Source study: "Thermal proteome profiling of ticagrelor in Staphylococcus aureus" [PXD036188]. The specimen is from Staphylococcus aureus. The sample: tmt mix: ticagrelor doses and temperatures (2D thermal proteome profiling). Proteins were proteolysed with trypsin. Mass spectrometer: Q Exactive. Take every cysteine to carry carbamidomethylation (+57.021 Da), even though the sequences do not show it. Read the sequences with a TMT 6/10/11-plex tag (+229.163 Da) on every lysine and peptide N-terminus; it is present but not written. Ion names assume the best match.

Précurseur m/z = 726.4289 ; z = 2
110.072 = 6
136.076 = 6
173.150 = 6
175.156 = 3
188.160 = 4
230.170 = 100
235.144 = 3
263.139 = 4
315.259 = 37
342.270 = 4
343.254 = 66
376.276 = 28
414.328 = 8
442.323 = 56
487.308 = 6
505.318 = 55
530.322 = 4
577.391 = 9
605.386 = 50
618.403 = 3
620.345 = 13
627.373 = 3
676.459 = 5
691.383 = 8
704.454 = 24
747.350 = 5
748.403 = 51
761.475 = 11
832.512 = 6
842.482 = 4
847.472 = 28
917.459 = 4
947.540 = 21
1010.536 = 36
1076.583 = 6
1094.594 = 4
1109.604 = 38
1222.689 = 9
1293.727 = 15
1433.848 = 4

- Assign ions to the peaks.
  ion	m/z
y1	376.276
y2	505.318
y3	620.345
y4	691.383
y5	748.403
y6	847.472
y7	1010.536
y8	1109.604
b1	343.254
b2	442.323
b3	605.386
b4	704.454
b5	761.475
b6	832.512
b7	947.540
b8	1076.583
y2-H2O	487.308
a1	315.259
a2	414.328
a3	577.391
a4	676.459
internal VY-CO	235.144
internal VY	263.139
Imm-Y	136.076
tag ion	230.170

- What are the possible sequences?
  IVYVGADEK
Estimated confidence: secure

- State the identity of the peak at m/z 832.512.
  m/z 832.512 corresponds to b6, i.e. the first 6 residues (IVYVGA), charge 1+.